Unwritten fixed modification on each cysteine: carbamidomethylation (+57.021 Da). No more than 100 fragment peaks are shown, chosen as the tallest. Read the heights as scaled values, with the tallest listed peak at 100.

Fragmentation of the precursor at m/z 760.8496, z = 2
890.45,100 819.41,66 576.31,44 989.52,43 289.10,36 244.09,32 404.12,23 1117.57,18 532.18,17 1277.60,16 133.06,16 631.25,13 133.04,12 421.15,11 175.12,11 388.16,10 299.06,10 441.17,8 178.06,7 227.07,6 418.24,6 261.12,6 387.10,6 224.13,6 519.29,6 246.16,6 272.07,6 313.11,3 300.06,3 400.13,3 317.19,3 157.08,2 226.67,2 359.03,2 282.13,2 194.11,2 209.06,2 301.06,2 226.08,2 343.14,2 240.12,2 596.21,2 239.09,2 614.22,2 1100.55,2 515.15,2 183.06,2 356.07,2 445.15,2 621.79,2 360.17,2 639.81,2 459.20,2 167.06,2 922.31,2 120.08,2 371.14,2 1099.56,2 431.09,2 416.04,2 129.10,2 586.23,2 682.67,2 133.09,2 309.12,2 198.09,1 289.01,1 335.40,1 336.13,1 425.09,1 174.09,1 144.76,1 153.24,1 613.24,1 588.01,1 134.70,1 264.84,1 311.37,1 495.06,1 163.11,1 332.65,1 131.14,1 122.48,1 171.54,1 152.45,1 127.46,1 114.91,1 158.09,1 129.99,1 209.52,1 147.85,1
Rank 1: DQCQVAGWGTTAAR (confidence 99%)
Modified residues: only the fixed ones
Chemical formula: C62H97N21O22S
Precursor mass error: +0.6 ppm
Matched intensity: 75%
Protein: Kallikrein-10 (KLK10, O43240)
Residues: 167-180
Species: Homo sapiens
Marked peaks: imm(C(cam)) = 133.04, y1-NH3 = 158.09, y1 = 175.12, b2-H2O = 226.08, b2-NH3 = 227.07, b2 = 244.09, y2 = 246.16, QC internal = 289.10, y3 = 317.19, b3-NH3 = 387.10, CQV internal = 388.16, b3 = 404.12, y4 = 418.24, CQVA internal = 459.20, b4-NH3 = 515.15, y5 = 519.29, b4 = 532.18, y6 = 576.31, b5-H2O = 613.24, b5-NH3 = 614.22, b5 = 631.25, y8 = 819.41, y9 = 890.45, y10 = 989.52, y11-H2O = 1099.56, y11-NH3 = 1100.55, y11 = 1117.57, y12 = 1277.60

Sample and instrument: The material is from Homo sapiens. Which fragmentation method? HCD.